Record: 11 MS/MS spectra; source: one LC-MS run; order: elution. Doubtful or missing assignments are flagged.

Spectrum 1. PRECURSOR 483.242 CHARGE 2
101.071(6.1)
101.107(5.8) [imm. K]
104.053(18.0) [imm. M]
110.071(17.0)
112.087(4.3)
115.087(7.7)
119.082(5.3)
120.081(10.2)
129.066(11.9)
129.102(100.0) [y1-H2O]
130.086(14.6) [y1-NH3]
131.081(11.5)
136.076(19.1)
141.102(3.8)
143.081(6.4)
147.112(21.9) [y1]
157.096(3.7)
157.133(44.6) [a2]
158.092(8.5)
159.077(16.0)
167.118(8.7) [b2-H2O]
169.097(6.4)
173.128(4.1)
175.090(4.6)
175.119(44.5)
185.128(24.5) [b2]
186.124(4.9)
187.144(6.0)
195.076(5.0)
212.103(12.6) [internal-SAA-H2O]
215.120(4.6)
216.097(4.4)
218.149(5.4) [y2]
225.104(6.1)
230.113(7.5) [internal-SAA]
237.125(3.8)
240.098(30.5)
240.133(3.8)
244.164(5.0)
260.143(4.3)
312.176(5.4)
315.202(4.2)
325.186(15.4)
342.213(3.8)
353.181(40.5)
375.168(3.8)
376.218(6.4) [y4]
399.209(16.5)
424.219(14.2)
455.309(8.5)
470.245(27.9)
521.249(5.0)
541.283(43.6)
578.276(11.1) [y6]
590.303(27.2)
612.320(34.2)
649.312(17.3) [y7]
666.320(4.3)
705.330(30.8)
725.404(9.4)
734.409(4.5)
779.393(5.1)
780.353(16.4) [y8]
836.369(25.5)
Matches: {"ALMASDSAAK via the M+1 peak": 0.99}
PTMs: none; Calculated mass: 963.4695 Da; Cleavages seen: 6 of 9

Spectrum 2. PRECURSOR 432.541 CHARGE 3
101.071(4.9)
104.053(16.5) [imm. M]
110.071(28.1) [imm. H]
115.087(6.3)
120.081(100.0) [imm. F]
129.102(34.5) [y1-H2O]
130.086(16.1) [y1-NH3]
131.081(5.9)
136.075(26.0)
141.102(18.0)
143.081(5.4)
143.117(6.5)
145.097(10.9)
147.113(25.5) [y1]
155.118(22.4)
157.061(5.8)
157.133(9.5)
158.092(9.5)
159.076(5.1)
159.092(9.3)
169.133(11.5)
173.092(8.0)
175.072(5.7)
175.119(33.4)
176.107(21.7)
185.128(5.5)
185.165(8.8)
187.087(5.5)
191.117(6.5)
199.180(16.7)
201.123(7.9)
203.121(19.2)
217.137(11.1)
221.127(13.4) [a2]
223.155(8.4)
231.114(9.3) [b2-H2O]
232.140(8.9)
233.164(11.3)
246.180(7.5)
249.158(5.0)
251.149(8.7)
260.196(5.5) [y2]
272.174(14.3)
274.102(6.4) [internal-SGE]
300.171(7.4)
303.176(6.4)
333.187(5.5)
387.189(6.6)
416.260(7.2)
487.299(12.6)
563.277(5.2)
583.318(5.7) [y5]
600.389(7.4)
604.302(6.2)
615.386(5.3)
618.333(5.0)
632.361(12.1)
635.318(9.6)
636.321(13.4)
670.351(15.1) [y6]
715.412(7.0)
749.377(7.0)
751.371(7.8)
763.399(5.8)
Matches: {"FTASSMSGEHLK via the M+1 peak": 0.75}

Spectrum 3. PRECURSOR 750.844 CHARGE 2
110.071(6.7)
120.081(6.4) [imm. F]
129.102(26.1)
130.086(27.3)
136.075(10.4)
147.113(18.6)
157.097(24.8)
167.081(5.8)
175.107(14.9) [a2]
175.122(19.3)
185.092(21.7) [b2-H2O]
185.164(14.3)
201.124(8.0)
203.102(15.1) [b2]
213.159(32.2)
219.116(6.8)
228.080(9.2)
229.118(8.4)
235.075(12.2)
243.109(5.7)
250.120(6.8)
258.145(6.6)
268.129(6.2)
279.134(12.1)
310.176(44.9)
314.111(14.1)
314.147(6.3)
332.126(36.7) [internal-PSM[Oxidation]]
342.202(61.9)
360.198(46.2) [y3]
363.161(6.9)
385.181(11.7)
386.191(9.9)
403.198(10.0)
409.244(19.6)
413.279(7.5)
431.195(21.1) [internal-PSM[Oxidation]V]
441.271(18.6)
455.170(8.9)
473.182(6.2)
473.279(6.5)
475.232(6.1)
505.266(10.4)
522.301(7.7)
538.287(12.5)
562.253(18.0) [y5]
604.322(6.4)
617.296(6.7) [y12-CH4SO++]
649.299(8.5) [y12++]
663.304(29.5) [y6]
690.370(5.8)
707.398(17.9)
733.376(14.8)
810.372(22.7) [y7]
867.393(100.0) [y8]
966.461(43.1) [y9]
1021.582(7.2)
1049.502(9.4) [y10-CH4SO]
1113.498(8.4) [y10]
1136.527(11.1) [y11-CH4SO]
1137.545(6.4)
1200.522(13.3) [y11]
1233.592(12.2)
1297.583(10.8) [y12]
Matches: {"TTPSM[Oxidation]VGFTSDGQR via the M+1 peak": 0.99}
PTMs: oxidation on M5; Calculated mass: 1498.6722 Da; Cleavages seen: 9 of 13

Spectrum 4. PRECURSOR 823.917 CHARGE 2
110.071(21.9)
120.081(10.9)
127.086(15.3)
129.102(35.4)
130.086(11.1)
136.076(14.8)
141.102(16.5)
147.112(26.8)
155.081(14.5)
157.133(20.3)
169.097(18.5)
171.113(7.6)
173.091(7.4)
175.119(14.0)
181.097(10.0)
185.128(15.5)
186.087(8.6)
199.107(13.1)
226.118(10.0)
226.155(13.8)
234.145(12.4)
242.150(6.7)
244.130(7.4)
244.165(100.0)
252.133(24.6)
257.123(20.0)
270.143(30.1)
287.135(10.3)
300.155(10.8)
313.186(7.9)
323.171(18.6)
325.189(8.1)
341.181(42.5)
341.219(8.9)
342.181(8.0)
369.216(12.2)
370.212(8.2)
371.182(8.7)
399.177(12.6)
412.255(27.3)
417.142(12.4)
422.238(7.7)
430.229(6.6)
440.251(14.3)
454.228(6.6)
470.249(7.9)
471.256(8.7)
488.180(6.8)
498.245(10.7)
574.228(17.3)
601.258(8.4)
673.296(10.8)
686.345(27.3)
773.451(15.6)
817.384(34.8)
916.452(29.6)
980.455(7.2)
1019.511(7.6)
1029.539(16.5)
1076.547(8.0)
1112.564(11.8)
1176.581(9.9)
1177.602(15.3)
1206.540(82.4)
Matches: none found

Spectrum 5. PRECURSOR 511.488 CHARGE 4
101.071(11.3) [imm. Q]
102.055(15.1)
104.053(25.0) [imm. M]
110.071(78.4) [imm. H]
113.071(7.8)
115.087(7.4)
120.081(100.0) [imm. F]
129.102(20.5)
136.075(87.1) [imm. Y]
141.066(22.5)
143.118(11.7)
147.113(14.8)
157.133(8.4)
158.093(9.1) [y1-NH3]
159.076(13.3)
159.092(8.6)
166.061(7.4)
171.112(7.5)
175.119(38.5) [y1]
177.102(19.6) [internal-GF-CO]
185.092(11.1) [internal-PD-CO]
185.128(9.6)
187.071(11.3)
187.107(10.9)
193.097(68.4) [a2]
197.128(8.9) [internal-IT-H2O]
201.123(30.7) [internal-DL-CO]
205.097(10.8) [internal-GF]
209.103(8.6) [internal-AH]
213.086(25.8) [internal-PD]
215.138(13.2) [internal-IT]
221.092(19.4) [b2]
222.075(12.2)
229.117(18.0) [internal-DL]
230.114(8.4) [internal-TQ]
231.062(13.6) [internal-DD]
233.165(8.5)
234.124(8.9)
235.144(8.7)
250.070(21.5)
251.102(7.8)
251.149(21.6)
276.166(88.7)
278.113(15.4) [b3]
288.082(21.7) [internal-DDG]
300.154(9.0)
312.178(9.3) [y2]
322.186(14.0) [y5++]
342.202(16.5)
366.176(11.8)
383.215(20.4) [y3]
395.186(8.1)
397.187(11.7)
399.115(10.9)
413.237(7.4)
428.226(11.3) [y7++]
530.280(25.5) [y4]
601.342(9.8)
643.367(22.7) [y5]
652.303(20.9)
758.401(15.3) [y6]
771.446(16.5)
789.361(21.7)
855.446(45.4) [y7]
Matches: {"GYGFITQDDGMPDLFAHR via the M+3 peak": 0.90, "GYGFITQ[Deamidated]DDGMPDLFAHR via the M+2 peak": 0.10}
Deamidation and a 13C precursor both add about 1 Da.
PTMs: none; Calculated mass: 2038.9207 Da; Cleavages seen: 9 of 17

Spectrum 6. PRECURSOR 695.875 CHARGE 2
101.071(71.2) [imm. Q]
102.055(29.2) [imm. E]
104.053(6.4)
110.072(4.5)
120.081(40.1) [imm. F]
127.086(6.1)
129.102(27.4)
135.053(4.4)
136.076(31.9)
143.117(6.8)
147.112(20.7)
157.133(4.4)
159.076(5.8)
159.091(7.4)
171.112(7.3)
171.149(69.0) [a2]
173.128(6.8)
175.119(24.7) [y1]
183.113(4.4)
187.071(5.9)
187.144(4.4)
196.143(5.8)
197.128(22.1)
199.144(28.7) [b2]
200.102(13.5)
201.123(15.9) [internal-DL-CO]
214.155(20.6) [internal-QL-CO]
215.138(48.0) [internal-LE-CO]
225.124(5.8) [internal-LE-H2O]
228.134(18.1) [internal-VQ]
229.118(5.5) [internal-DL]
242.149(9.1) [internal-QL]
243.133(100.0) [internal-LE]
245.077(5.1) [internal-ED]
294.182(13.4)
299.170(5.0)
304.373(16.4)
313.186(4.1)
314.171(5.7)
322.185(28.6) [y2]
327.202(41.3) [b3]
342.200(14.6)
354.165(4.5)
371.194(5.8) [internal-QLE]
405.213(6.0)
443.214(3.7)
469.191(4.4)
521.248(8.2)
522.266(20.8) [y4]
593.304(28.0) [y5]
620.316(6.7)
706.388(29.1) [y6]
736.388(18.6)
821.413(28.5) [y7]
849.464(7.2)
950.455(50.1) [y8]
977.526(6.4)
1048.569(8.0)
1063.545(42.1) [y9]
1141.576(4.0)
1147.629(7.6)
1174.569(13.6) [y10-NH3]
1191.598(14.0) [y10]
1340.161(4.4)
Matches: {"VVQLEDLAAEFR via the M+1 peak": 0.99}
PTMs: none; Calculated mass: 1388.7300 Da; Cleavages seen: 9 of 11

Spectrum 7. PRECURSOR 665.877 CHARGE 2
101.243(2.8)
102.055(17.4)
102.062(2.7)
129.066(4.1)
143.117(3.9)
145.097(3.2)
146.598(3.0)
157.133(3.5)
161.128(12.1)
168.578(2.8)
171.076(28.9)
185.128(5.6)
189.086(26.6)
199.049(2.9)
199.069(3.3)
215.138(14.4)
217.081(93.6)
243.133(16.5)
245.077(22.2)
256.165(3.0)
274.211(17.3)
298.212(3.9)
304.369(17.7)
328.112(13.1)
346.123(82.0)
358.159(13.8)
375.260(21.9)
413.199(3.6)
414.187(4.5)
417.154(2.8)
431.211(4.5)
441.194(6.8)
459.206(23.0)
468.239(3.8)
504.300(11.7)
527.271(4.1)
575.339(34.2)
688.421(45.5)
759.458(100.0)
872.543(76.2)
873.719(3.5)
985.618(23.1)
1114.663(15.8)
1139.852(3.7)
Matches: not identified

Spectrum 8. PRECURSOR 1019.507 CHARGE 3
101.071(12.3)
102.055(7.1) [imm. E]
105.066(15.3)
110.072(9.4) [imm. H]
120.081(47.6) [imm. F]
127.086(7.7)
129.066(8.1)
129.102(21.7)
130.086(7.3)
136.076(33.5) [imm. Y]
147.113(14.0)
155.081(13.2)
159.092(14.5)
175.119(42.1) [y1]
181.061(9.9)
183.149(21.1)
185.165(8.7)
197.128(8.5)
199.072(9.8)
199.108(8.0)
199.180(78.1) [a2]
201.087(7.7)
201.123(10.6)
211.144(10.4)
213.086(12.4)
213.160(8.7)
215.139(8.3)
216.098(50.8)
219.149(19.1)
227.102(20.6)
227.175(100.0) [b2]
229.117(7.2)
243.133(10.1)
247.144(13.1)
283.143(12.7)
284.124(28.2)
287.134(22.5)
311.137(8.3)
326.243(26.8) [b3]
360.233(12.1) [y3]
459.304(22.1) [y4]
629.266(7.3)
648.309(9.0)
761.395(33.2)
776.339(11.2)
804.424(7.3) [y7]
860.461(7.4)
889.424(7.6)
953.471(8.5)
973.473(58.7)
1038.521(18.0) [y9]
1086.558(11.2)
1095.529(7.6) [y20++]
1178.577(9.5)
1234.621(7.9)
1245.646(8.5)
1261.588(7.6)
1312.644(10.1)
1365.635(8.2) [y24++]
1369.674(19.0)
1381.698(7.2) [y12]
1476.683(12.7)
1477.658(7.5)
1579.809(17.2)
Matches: {"LIVFYDDN[Deamidated]GITIDGHTELSFTEDVGKR via the M+1 peak": 0.85}
PTMs: deamidation on N8; Calculated mass: 3054.4822 Da; Cleavages seen: 9 of 26

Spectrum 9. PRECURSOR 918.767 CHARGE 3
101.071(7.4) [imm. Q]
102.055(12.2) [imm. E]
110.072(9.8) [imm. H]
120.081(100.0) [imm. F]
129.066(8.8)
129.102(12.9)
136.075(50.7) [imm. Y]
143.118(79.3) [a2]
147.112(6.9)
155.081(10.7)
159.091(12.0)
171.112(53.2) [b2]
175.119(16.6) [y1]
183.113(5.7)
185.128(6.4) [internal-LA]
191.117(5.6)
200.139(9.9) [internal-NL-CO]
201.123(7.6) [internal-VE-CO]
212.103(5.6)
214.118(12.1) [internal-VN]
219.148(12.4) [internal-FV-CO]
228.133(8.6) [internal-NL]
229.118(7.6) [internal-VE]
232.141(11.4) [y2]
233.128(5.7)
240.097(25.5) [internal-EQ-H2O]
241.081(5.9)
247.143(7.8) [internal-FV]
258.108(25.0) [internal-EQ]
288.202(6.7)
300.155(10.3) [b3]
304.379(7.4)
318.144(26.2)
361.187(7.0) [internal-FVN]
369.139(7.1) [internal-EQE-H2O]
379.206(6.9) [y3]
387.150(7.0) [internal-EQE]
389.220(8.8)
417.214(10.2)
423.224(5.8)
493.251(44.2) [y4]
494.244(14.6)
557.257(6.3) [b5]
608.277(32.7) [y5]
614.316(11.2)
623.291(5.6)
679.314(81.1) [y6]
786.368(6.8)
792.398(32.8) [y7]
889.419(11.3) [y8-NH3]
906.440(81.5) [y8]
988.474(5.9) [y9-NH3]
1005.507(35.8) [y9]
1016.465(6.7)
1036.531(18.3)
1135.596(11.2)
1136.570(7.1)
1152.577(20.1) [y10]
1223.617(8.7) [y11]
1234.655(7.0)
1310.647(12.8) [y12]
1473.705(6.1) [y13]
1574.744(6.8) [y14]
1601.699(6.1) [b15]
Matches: {"AVEQEEGGIHETYSAFVNLADNFGR via the M+1 peak": 0.99}
PTMs: none; Calculated mass: 2752.2729 Da; Cleavages seen: 17 of 24

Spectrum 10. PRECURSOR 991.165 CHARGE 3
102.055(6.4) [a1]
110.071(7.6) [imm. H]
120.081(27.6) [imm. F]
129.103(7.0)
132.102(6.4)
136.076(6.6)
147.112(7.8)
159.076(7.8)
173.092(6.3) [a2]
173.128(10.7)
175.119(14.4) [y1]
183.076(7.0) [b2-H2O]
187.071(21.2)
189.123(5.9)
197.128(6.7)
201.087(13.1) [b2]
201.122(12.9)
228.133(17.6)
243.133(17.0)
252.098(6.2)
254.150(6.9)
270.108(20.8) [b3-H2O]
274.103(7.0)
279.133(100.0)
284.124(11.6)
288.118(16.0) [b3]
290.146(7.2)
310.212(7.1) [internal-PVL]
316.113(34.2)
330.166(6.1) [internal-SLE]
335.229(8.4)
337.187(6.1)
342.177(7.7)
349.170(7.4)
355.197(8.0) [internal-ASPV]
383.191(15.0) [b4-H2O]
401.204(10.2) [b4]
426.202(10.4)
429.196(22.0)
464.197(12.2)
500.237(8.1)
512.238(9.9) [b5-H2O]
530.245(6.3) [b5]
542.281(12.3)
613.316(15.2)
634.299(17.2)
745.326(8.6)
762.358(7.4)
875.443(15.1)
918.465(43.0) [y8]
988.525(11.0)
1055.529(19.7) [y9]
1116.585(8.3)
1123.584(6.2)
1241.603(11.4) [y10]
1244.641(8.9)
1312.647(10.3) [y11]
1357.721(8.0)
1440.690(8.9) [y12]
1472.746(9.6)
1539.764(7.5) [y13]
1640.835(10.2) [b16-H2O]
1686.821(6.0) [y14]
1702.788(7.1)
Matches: {"EASLEAESASPVLFVQAWHPEFAAVER via the M+1 peak": 0.90}
PTMs: none; Calculated mass: 2969.4559 Da; Cleavages seen: 12 of 26

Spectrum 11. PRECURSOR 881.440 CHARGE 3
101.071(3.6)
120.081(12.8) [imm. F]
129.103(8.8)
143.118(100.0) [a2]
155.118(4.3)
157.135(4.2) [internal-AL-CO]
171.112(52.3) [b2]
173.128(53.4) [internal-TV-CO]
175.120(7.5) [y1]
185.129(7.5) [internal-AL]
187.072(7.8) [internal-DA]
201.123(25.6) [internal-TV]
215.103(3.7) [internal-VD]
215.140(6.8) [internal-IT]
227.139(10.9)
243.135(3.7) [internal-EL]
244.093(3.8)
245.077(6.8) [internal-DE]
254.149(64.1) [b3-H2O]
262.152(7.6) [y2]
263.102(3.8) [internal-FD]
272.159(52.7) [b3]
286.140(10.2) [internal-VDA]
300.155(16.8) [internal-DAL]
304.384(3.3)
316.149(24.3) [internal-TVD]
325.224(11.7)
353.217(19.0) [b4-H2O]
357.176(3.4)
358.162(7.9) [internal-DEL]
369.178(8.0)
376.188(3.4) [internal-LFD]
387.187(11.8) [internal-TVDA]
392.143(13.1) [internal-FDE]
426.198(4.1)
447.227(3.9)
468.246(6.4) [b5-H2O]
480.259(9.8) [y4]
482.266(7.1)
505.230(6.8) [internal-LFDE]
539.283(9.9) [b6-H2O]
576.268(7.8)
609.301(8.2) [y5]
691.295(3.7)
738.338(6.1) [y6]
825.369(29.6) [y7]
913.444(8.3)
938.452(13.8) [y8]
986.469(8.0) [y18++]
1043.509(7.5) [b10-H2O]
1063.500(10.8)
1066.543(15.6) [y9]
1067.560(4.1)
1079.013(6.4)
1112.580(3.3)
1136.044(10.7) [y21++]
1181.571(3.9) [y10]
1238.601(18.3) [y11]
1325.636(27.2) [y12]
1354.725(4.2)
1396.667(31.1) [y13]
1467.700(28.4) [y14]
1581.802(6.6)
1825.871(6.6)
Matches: {"GITVDALFDELAASGDKISEEAFSR via the M+1 peak": 0.99}
PTMs: none; Calculated mass: 2640.2919 Da; Cleavages seen: 17 of 24

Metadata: The sample is from Prorocentrum donghaiense. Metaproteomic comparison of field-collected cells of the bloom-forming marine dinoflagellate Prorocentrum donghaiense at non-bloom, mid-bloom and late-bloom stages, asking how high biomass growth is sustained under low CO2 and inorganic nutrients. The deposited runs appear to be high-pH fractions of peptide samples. For digestion, trypsin was used. Instrument: Q Exactive HF; fragmentation: HCD.